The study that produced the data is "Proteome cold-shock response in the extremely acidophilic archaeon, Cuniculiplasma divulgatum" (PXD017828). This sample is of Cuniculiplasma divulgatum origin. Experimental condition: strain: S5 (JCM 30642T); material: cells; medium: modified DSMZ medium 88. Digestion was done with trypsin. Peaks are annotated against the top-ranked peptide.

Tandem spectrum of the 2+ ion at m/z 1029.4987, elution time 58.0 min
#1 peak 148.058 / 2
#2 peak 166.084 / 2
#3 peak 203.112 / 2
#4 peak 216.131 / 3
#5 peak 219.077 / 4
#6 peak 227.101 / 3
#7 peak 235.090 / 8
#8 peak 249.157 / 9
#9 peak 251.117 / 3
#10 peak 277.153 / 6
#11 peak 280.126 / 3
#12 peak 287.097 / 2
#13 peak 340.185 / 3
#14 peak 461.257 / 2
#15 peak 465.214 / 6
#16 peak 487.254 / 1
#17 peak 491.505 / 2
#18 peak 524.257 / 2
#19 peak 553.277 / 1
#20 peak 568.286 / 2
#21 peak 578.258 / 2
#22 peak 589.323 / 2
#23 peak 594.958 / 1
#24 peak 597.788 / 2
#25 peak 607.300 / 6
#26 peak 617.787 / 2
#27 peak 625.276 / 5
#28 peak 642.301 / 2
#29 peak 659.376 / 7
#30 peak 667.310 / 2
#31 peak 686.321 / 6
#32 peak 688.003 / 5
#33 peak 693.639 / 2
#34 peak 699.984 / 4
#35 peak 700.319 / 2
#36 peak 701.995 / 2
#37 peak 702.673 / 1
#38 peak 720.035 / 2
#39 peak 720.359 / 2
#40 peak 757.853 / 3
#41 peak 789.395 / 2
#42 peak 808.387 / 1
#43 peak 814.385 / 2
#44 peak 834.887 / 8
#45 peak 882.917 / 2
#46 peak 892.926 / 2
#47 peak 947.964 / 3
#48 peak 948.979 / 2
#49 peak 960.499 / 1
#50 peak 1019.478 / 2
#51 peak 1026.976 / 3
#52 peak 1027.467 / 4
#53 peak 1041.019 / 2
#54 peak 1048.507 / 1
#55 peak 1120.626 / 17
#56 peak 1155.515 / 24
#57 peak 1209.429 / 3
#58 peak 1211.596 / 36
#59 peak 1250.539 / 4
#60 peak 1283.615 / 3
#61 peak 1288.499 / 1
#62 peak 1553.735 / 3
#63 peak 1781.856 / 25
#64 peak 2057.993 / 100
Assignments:
  2057.993 parent
  1781.856 y16
  1155.515 y10
  249.157 a2
  834.887 y15++
  277.153 b2
  1553.735 y14
  947.964 y17++
  1283.615 y11
  642.301 y11++
  578.258 y10++
  720.359 y13++
  667.310 y6
  814.385 y7
  287.097 int. DNG
  882.917 y16-NH3++
  487.254 b4-H2O
  553.277 y5
Best hit: YLIDNGVKPEDFNSFGSR (secure, 99%)
Modifications: none | Share of listed intensity explained: 53% | Backbone bonds with an ion: 10 of 17 | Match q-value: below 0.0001 | Precursor neutral mass: 2056.983 Da